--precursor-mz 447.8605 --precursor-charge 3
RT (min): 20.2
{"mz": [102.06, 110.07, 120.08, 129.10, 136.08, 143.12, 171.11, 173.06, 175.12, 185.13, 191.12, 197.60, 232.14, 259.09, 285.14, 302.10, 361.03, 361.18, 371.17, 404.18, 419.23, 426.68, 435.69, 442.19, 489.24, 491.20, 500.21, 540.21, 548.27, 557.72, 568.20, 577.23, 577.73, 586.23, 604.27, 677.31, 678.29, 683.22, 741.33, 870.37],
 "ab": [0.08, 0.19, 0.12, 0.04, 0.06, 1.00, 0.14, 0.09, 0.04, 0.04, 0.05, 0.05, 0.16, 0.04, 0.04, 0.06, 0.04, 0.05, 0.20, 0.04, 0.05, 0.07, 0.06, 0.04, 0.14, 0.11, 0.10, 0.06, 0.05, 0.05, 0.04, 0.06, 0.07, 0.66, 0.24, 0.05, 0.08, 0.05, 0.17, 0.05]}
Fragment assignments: 143.12 a2 | 586.23 y10++ | 604.27 y5 | 371.17 y6++ | 110.07 immonium H | 741.33 y6 | 232.14 y2 | 489.24 y4 | 171.11 b2 | 491.20 b9++ | 500.21 y8++ | 173.06 int GD | 102.06 immonium E | 426.68 y7-H2O++ | 577.73 y10-H2O++ isotope | 435.69 y7++ | 577.23 y10-H2O++ | 302.10 int GDE | 870.37 y7 | 557.72 y9++ | 361.18 y3 | 175.12 y1 | 259.09 int EE
Sequence: GIGDEEHDQEGR
Probability correct: 0.99
Elemental formula: C52H80N18O24 | Precursor error: +0.3 ppm | Explained intensity: 81% | Bonds covered: 10 of 11 | Protein match: DNA repair nuclease/redox regulator APEX1 (APEX1, P27695) | Position in protein: 145-156 | Organism: Homo sapiens | Measured neutral mass: 1340.560 Da | Order taken from the database: G1-I2

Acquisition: Organism: Homo sapiens. The sample: material: formalin-fixed paraffin-embedded tumor tissue; clinical group: diffuse large B-cell lymphoma; mixed: patient tumor and super-SILAC cell line standard; extract: tryptic peptides, strong anion exchange fractionation. Peptide fragmentation: HCD.